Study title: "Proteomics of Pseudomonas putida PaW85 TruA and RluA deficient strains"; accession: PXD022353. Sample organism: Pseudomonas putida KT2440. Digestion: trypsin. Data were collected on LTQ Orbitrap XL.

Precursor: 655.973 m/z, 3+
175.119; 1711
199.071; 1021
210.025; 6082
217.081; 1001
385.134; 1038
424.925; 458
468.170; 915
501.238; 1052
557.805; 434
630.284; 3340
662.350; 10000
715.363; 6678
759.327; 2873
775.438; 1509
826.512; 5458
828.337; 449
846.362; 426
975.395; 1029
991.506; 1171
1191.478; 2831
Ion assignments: 662.350 is y6, 775.438 is y7 +L, 991.506 is y9 +SE, 501.238 is b5, 630.284 is b6 +E, 759.327 is b7 +E, 846.362 is b8 +S, 975.395 is b9 +E, 1191.478 is b11 +SE, 828.337 is b8-H2O, 199.071 is int. ES-H2O, 217.081 is int. ES
Hits:
* RASDAEESESELPAAFEK: fairly high, 90%
PTMs: none; Calculated monoisotopic mass: 1964.8963 Da; Backbone bonds with an ion: 7 of 17; Residues the ladder does not order: R1-A5, S10-E11, P13-K18